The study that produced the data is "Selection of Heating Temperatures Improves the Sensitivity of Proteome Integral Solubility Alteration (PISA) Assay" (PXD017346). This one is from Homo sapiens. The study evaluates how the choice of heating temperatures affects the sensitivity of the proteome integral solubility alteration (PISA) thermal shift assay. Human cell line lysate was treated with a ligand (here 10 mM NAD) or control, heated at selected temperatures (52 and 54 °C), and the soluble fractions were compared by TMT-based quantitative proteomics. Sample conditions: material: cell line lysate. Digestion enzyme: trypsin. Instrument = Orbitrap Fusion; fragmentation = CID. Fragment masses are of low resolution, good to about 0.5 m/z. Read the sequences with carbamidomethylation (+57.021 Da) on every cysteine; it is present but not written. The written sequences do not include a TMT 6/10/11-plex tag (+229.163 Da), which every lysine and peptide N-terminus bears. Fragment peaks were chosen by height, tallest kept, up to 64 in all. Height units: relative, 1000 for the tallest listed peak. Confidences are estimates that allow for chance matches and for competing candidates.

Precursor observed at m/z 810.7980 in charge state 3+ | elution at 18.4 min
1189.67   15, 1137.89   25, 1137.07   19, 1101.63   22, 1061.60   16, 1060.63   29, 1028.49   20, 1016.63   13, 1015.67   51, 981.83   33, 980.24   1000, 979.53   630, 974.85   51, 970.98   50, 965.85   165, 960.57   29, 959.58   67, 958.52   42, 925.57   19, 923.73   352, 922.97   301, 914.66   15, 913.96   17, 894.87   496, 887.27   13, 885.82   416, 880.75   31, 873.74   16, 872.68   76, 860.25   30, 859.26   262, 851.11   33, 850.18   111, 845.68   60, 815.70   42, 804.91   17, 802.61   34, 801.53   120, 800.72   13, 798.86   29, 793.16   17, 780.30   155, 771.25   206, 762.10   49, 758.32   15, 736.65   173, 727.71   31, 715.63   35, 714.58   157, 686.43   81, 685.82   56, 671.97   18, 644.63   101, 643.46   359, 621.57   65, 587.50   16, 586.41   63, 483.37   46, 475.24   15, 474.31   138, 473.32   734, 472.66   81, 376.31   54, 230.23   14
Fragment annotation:
y1 +K 376.31
y2 +P 473.32
y3 +L 586.41
y4 +G 643.46
y5 +A 714.58
y6 +S 801.53
y7 +A 872.68
y8 +S 959.58
y9 +T 1060.63
y10 +E 1189.67
y18++ 974.85
b2 +PR 483.37
b6 845.68
b7 +L 958.52
b8 +G 1015.67
b10++ +PE 621.57
b11++ +E 685.82
b12++ +T 736.65
b13++ +S 780.30
b14++ +A 815.70
b15++ +S 859.26
b16++ +A 894.87
b17++ +G 922.97
b18++ +L 979.53
b15-H2O++ 850.18
b13-H2O++ or b13-NH3++ 771.25
y2 iso1 474.31
y3 iso1 587.50
y4 iso1 644.63
y5 iso1 715.63
y6 iso1 802.61
y7 iso1 873.74
y8 iso1 960.57
b8 iso1 1016.63
y9 iso1 1061.60
Suggested sequence: PRPPPALGPEETSASAGLPK (prob. 0.99)
Calculated mass: 2429.3684 Da; Precursor error: +1.5 ppm; Explained intensity: 65%; Bond coverage: 14 of 19; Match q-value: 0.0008; Organism: Homo sapiens; Observed mass: 2429.372 Da; Order taken from the database: P1-R2, P3-A6, P9-E10